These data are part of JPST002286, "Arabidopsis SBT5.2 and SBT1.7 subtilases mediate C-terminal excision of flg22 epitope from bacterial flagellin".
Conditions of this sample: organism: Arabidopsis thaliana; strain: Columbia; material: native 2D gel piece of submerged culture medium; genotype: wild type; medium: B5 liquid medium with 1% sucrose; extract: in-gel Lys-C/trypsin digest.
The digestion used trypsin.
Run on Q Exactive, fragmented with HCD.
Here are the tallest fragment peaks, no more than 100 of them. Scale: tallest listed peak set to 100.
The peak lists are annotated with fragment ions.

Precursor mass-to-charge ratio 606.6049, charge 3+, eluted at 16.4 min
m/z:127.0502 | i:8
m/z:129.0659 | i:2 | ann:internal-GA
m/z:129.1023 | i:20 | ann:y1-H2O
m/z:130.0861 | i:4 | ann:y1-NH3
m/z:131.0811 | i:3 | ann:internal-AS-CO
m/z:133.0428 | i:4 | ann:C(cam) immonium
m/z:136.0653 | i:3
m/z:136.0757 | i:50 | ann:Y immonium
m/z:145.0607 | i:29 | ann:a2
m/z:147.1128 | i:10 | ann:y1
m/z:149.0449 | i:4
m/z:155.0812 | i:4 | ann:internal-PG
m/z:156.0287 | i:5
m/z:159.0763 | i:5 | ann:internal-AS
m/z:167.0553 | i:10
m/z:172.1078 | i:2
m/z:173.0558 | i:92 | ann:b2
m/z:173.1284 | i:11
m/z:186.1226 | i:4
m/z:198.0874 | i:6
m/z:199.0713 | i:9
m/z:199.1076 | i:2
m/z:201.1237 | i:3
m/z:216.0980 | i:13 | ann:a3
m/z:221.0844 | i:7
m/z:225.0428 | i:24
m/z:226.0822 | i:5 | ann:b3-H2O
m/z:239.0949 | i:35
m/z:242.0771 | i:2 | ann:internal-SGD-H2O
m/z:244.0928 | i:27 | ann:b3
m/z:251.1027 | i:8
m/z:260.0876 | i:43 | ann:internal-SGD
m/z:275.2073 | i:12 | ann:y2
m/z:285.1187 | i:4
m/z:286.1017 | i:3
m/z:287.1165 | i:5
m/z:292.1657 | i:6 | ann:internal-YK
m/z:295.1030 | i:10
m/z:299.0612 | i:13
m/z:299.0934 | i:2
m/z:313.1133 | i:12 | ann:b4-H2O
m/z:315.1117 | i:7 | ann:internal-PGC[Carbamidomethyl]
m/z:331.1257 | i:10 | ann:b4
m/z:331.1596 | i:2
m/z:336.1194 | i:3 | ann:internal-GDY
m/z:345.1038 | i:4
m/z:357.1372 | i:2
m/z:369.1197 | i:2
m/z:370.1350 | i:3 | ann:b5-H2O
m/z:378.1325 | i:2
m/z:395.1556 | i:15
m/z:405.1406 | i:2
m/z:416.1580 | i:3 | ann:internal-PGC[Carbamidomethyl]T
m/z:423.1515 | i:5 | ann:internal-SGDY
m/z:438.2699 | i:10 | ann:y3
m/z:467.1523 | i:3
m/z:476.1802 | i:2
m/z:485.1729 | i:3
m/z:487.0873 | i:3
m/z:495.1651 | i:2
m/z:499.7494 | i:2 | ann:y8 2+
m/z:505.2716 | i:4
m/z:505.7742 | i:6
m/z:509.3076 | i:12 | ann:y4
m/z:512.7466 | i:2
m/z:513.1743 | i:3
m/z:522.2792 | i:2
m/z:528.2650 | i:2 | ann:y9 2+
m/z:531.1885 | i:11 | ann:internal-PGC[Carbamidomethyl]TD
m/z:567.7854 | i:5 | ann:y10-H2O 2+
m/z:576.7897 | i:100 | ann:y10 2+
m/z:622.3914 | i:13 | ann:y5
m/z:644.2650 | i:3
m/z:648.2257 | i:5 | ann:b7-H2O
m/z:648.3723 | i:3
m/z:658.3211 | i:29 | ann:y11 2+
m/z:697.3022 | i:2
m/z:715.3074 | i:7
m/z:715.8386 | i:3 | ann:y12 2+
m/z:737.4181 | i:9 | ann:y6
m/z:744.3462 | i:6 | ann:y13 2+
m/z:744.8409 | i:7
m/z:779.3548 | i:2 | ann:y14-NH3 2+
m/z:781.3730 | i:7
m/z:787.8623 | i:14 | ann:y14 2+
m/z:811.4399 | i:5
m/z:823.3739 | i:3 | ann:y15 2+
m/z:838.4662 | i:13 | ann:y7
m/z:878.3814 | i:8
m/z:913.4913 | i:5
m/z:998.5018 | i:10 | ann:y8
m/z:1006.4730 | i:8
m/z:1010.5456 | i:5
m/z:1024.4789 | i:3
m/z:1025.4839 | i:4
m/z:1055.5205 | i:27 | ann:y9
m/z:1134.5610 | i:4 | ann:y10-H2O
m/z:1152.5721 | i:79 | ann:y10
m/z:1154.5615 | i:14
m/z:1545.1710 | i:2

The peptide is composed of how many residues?
Length: 17 residues.

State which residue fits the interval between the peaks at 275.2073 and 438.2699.
Observed 163.0626, residue mass 163.0633, matched to tyrosine (Y).

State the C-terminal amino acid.
K, lysine.

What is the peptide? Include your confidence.
DGASGDYPGC[Carbamidomethyl]TDLAYKK, probability 99%

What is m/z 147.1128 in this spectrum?
The peak at m/z 147.1128 comes from y1, that is, the last residue (K), charge 1+.

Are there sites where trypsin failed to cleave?
Yes: after K16 (1 in all).